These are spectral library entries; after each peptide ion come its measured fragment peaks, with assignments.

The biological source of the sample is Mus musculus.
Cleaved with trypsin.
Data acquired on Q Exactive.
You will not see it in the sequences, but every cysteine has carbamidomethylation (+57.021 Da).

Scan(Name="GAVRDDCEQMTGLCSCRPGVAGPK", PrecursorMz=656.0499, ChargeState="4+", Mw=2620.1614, masses=[730.361,679.835,991.482,795.879,614.295,903.358,626.309,759.862,774.316,684.337,1031.422,244.166,595.285,301.187,594.785,499.256,357.140,507.243,683.308,759.362,651.326,452.188,1188.561,859.916,506.577,372.223,527.248,852.391,1189.542,1358.662,905.382,851.402,1029.540,599.806,635.252,496.244,420.225,226.155,244.094,242.115], heights=[100,59,43,40,34,34,31,30,27,26,25,25,24,24,23,19,19,19,19,11,10,10,10,9,9,9,9,8,8,8,8,7,7,7,7,7,6,6,6,5], ann=["y14++","y13++","","y15++","b6","b8","","","b7","","b9","y2","y11++ isotope","y3","y11++","b5","","","","","y12++","b8++","y11","y16++","","y4","","","","y13","","y16-NH3++","","","","","","y2-H2O","",""])
Confidence in the match: confident, 99%

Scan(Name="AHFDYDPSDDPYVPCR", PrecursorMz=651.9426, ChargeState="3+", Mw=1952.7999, masses=[432.203,860.431,791.388,173.129,209.104,749.289,201.124,531.272,694.335,430.719,233.129,1102.556,175.119,989.475,356.172,396.198,243.135,261.123,314.208,632.339,415.144,471.200,192.077,136.076,1163.432,415.180,215.139,300.116,561.301,282.108,763.381,345.225,634.261,216.605,185.092,181.109,340.133,360.193,201.106,335.150], heights=[100,99,70,69,55,55,55,39,38,34,27,25,24,24,22,20,20,20,19,17,16,16,15,14,14,13,12,11,10,10,9,9,9,9,8,8,8,7,7,7], ann=["y3","","y6","","b2","b6","","y4","y5","","int(PY-CO)","","y1","","b3","y6++","","int(PY)","","","int(DPSD)","b4","","Y immonium","b10","y3-NH3","","","","","","","b5","y3++","int(PS)","a2","","int(PYV)","","y2"])
Confidence in the match: confident, 99%

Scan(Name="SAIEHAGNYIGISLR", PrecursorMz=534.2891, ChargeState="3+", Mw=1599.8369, masses=[545.342,136.076,175.119,754.315,780.362,943.426,853.384,476.225,187.144,375.236,131.082,129.103,159.092,173.129,215.139,197.129,591.254,954.436,658.427,201.124,458.221,488.318,143.118,538.263,120.081,171.149,609.305,142.123,915.425,158.093,147.113,159.077,358.208,169.134,209.104,296.197,288.204,752.365,171.113,244.166], heights=[100,44,26,24,22,20,20,16,16,16,15,14,14,13,13,11,10,10,9,9,8,8,7,7,7,7,6,6,6,6,6,6,5,5,5,4,4,4,4,4], ann=["y5","Y immonium","y1","","b8","b9","","","","y3","a2","","","int(IS-CO)","","","","","y6","int(IS)","","y4","int(IG-CO)","b5","","","b6","","","y1-NH3","","b2","y3-NH3","","int(HA)","","y2","","int(IG)","a3"])
Confidence in the match: confident, 99%